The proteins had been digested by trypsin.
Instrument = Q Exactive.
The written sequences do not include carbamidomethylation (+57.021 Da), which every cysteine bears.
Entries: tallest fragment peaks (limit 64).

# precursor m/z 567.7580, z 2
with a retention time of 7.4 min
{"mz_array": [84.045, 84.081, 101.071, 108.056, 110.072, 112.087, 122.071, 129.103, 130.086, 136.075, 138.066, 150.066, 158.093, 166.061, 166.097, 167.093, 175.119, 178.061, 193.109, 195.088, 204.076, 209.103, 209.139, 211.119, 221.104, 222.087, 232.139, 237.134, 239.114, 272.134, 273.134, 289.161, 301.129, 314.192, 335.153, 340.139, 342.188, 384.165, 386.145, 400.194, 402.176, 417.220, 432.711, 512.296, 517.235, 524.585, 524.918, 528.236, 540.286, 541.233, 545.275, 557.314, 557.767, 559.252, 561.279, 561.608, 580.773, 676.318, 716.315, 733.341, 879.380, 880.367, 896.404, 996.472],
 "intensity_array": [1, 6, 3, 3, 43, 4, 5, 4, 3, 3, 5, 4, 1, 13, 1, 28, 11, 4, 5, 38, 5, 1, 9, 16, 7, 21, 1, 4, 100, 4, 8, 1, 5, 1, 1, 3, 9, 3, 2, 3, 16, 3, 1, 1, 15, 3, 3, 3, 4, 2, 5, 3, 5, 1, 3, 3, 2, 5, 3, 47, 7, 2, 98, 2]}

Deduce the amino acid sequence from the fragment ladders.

The precursor m/z of 567.7580 at charge 2+ translates to a neutral mass of 1133.501 Da.

Start at 19.018 (water plus a proton) and follow the y series from the C-terminus:
y1 175.119: +156.101 = R
y2 289.161: +114.042 = N
y3 417.220: +128.059 = Q
y4 545.275: +128.055 = Q
y5 676.318: +131.043 = M
y6 733.341: +57.023 = G
y7 896.404: +163.063 = Y
From the last y ion up to MH+: 238.10 = tentatively H + T, order unknown

With a proton (1.007) as the starting point, the b ladder from the N-terminus reads:
b2 239.114: +238.107 = tentatively H + T, order unknown
b3 402.176: +163.062 = Y

So far the sequence reads [238.107]YGMQQNR, with masses in place of the unread parts.

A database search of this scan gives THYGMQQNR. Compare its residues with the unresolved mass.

TH weighs 238.107, for the gap of 238.107.
Total: 1133.504 Da calculated, 1133.501 Da from the precursor.

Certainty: 99%
Annotated peaks: Q-NH3 immonium at 84.045, Q immonium at 101.071, H immonium at 110.072, R-NH3 immonium at 112.087, Y immonium at 136.075, y1-NH3 at 158.093, y1 at 175.119, a2 at 211.119, b2-H2O at 221.104, b2 at 239.114, y2-NH3 at 272.134, HY-CO internal at 273.134, y2 at 289.161, HY internal at 301.129, b3-H2O at 384.165, y3-NH3 at 400.194, b3 at 402.176, y3 at 417.220, y8++ at 517.235, y4 at 545.275, y5 at 676.318, y6-NH3 at 716.315, y6 at 733.341, y7-NH3 at 879.380, y7 at 896.404